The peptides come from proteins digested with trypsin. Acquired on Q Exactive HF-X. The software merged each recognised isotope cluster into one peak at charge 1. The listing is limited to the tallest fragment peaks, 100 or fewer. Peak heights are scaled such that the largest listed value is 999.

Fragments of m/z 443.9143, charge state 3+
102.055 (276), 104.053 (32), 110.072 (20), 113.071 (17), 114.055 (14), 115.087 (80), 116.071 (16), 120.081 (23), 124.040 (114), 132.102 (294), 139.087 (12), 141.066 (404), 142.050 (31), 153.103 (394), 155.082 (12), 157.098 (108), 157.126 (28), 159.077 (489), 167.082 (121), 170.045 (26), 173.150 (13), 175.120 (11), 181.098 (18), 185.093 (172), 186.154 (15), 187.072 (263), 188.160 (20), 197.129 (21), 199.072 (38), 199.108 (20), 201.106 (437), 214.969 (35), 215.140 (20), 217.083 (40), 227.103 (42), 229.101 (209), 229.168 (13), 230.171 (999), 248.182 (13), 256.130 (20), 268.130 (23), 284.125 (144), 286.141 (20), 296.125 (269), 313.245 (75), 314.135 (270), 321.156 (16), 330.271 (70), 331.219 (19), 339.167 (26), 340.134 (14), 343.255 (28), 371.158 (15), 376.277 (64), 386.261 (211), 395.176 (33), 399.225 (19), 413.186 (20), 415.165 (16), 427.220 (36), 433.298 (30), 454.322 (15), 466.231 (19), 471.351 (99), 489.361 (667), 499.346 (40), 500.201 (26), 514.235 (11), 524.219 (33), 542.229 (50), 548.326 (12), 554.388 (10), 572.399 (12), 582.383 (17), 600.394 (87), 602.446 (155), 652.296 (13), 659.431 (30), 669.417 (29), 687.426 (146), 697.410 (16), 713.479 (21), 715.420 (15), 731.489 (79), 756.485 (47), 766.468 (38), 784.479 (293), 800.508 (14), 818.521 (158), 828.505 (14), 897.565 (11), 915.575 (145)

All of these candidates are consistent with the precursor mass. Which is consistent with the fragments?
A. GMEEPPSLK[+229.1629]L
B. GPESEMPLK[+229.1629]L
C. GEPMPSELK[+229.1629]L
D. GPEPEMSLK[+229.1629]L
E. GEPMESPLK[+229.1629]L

Best fit: C
Series b and y, matched ions: 3 for A, 7 for B, 9 for C, 5 for D and 7 for E.

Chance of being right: 99%
Explained peaks: [(132.102, "y1"), (489.361, "y2"), (602.446, "y3"), (731.489, "y4"), (818.521, "y5"), (915.575, "y6"), (187.072, "b2"), (284.125, "b3"), (415.165, "b4"), (471.351, "y2-H2O"), (713.479, "y4-H2O"), (800.508, "y5-H2O"), (897.565, "y6-H2O"), (159.077, "a2"), (256.130, "a3"), (296.125, "int(PSE-H2O)"), (314.135, "int(PSE)"), (413.186, "int(PMPS)"), (427.220, "int(PSEL)"), (542.229, "int(PMPSE)"), (582.383, "int(ELK[+229.1629]-H2O)"), (600.394, "int(ELK[+229.1629])"), (687.426, "int(SELK[+229.1629])"), (784.479, "int(PSELK[+229.1629])"), (102.055, "Imm-E"), (104.053, "Imm-M"), (230.171, "whole tag")]